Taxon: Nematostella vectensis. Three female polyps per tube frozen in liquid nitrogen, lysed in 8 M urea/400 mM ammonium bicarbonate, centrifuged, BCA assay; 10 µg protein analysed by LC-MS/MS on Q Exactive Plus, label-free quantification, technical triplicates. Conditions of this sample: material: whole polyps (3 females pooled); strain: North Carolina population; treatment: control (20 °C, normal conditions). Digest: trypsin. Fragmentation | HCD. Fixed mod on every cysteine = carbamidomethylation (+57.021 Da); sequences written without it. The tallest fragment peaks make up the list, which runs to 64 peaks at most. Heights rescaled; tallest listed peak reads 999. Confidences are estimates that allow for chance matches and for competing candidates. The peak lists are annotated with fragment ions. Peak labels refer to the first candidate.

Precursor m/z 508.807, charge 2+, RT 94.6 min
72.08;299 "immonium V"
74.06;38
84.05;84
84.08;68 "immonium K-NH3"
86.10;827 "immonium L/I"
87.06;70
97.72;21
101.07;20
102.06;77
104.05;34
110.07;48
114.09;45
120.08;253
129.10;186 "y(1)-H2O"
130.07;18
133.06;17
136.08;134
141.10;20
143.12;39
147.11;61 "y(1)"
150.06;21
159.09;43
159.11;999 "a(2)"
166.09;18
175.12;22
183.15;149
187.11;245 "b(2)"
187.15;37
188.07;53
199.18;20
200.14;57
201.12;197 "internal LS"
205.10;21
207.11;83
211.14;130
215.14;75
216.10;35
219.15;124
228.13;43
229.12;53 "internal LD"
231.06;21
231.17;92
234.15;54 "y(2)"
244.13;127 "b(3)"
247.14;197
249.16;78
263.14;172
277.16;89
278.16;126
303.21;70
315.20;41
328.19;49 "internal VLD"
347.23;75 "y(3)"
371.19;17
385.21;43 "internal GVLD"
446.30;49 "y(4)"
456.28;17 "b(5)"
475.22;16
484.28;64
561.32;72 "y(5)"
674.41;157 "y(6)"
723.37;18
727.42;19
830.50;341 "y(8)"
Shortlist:
1) SVGVLDVLSK, 99%
Mods: none | Monoisotopic mass: 1015.5914 Da | Matched intensity: 58% | Bond coverage: 8 of 9 | Source protein: Uncharacterized protein (NEMVEDRAFT_v1g248894, A8DVA3) | Residues: 4-13 | Neutral mass: 1015.599 Da | Order not fixed by the main ion series: S1-V2